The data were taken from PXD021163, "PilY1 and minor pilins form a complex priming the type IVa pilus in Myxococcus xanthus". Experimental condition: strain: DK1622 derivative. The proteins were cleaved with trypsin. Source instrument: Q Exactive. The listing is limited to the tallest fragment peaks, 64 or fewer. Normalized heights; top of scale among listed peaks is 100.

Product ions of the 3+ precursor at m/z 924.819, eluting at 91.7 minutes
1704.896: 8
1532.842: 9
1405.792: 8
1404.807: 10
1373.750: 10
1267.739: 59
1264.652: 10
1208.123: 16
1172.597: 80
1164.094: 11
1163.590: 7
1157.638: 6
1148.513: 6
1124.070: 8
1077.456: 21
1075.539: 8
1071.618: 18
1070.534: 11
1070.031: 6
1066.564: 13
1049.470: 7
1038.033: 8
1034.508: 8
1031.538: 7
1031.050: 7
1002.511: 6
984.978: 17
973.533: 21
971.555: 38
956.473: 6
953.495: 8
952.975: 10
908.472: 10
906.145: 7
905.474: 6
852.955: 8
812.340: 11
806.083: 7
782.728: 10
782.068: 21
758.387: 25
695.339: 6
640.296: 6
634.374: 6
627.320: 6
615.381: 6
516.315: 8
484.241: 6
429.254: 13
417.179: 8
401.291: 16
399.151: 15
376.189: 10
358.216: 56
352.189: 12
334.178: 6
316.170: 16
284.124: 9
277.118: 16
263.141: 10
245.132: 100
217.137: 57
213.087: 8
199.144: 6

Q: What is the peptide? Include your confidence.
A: {"LMLAPDADLQGDQHPVTQQVVDLLR": "99%"}

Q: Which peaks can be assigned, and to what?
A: 245.132 (b2); 1172.597 (y21^2); 1267.739 (y11); 217.137 (a2); 358.216 (b3); 973.533 (y17^2); 1071.618 (y9); 1208.123 (y22^2); 401.291 (y3); 316.170 (internal MLA); 399.151 (internal PDAD); 429.254 (b4); 1066.564 (y19^2); 1164.094 (y21-NH3^2); 1070.534 (b20-H2O^2); 1404.807 (y12); 1264.652 (y23^2); 908.472 (y16-NH3^2); 1532.842 (y13); 284.124 (internal APD); 516.315 (y4); 1124.070 (y20^2); 852.955 (y15^2); 213.087 (internal PD); 1704.896 (y15); 1163.590 (y21-H2O^2); 1031.050 (y18^2); 634.374 (y11^2); 615.381 (y5); 640.296 (internal PDADLQ); 199.144 (internal VV)